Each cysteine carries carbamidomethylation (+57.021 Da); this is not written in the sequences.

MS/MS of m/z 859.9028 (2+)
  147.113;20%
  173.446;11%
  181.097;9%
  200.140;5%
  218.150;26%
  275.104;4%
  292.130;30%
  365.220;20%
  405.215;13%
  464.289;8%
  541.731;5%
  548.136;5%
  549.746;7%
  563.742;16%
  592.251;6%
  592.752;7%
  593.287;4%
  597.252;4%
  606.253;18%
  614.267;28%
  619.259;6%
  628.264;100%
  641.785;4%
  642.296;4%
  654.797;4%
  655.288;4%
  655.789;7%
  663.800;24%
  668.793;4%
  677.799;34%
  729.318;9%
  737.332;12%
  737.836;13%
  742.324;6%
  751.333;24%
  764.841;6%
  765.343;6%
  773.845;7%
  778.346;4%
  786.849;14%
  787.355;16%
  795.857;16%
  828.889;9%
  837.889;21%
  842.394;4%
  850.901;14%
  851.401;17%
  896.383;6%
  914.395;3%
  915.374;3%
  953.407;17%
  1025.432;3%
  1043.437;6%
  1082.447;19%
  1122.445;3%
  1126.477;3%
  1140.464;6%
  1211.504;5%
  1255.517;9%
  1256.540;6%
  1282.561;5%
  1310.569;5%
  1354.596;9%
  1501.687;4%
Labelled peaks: b2 292.130, y2 218.150, y1 147.113, y3 365.220, prec-17^2 851.401, prec-18^2 850.901, b3 405.215, b11 1354.596, b10 1255.517, y4 464.289, y10-17^2 592.752, b7 896.383, y10-18^2 592.251, y2-18 200.140, b2-17 275.104, b9 1126.477
What it could be:
* YQLINPETEEVFAK plus a calcium ion in place of two protons (+37.947 Da), site not determined, probability 90%
Species: Fusobacterium nucleatum

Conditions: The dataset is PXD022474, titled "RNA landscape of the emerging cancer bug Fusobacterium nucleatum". Sample organism: Fusobacterium nucleatum subsp. nucleatum ATCC 23726. Sample details: strain: ATCC 23726. Cleaved with trypsin. Instrument: Orbitrap Fusion; fragmentation: HCD.